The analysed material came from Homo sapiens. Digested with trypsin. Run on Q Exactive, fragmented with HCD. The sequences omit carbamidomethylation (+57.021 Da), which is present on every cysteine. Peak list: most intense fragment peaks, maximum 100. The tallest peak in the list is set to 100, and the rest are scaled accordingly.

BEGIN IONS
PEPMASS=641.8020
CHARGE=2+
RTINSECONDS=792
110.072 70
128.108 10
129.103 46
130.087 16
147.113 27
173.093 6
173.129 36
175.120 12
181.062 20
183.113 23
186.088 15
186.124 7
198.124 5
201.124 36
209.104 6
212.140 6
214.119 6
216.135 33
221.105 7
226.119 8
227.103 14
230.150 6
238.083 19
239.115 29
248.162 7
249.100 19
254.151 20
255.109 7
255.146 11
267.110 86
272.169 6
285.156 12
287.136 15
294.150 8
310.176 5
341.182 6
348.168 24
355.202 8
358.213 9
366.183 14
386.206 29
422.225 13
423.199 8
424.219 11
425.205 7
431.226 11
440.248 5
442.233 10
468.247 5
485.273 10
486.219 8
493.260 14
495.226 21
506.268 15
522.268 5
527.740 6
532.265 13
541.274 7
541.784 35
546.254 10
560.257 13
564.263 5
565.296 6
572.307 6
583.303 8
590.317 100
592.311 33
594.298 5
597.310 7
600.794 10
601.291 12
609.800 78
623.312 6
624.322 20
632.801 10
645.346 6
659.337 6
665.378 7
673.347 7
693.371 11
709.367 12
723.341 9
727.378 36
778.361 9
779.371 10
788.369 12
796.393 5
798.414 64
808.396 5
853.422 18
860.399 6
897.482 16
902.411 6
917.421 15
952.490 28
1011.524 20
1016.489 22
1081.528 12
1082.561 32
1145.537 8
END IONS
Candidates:
1. HEVGHIDNSM(+15.99)K (prob. 99%)
Formula: C52H83N17O19S; Backbone bonds with an ion: 10 of 10; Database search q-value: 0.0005; Protein: Endoplasmic reticulum-Golgi intermediate compartment protein 1 (ERGIC1, Q969X5); Measured neutral mass: 1281.589 Da
Ions assigned: 110.07 imm H, 129.10 y1-H2O, 130.09 y1-NH3, 147.11 y1, 230.15 y2-CH4SO, 239.12 a2, 249.10 b2-H2O, 267.11 b2, 294.15 y2, 348.17 b3-H2O, 366.18 b3, 423.20 b4, 431.23 y4-CH4SO, 486.22 b9-H2O^2, 495.23 y4, 532.27 a5, 546.25 y5-CH4SO, 560.26 b5, 564.26 y10-H2O^2, 609.80 precursor-CH4SO^2, 632.80 precursor-H2O^2, 645.35 a6, 659.34 y6-CH4SO, 673.35 b6, 723.34 y6, 788.37 b7, 853.42 y8-CH4SO, 860.40 y7, 902.41 b8, 917.42 y8, 952.49 y9-CH4SO, 1016.49 y9, 1081.53 y10-CH4SO, 1145.54 y10